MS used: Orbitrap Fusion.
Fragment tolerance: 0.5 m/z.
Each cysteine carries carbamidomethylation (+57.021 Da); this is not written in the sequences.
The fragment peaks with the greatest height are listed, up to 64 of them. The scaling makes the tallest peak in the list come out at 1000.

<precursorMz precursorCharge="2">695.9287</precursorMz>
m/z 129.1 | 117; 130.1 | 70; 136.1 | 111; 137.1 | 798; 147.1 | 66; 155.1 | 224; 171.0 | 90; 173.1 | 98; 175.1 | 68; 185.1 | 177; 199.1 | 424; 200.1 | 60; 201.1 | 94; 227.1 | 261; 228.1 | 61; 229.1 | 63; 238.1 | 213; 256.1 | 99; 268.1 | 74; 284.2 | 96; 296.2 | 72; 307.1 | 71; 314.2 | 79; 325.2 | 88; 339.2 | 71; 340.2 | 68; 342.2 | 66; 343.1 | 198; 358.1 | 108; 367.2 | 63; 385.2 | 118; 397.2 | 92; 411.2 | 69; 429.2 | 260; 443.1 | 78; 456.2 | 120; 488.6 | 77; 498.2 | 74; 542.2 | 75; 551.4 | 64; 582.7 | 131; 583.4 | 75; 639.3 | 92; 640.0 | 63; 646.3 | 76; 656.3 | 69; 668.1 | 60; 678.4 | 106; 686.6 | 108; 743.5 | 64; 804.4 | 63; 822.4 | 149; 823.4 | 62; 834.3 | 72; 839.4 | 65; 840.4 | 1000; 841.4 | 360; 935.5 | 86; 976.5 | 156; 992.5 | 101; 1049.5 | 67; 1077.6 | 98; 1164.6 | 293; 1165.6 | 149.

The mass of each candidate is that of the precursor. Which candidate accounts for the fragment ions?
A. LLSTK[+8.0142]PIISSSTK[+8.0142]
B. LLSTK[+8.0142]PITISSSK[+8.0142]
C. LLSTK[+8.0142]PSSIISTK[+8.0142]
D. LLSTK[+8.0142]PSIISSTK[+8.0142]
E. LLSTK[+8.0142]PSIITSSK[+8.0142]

LLSTK[+8.0142]PSSIISTK[+8.0142], candidate C.

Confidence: near certain
Fragment assignments: y1 at 155.1, y2 at 256.1, y3 at 343.1, y4 at 456.2, y6 at 656.3, y7 at 743.5, y8 at 840.4, y9 at 976.5, y10 at 1077.6, y11 at 1164.6, b2 at 227.1, b3 at 314.2, b8 at 822.4, b9 at 935.5, y1-H2O at 137.1, y2-H2O at 238.1, y3-H2O at 325.2, b3-H2O at 296.2, b4-H2O at 397.2, b8-H2O at 804.4, a2 at 199.1, y12++ or y6-NH3 at 639.3, y8 iso1 at 841.4, y11 iso1 at 1165.6